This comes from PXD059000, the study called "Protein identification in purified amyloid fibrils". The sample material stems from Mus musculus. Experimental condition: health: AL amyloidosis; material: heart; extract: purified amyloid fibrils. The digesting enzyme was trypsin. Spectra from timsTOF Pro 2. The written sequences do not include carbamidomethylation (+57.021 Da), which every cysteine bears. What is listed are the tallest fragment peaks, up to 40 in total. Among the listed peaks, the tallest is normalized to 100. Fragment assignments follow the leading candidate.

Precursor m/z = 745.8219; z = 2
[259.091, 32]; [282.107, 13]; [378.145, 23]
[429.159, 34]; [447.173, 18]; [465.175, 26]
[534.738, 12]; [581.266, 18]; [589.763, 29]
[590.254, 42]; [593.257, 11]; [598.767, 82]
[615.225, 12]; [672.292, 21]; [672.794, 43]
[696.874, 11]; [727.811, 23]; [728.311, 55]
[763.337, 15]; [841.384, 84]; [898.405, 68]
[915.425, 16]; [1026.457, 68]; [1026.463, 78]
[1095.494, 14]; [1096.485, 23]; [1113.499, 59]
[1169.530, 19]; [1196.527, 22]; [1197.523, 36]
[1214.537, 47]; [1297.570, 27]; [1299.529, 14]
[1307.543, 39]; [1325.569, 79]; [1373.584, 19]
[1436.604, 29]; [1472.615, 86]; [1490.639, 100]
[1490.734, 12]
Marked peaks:
- 259.091: y2-H2O
- 378.145: y3
- 447.173: y4-H2O
- 465.175: y4
- 581.266: b5
- 598.767: b11-H2O 2+
- 672.292: b12 2+
- 728.311: b6
- 763.337: y7
- 841.384: b7
- 898.405: b8
- 1026.463: b9
- 1095.494: b10-H2O
- 1096.485: b10-NH3
- 1113.499: b10
- 1196.527: b11-H2O
- 1197.523: b11-NH3
- 1214.537: b11
- 1325.569: b12-H2O
- 1490.639: precursor
Likeliest peptide: NEVHTM[Oxidation]LGQSTEE (confident, 99%)
Bond coverage: 8 of 12 | From protein: Apolipoprotein E (Apoe, P08226) | Protein's organism: Mus musculus | Observed mass: 1489.629 Da | Cleavage: one end was not made by the enzyme | Residues the ladder does not order: N1-T5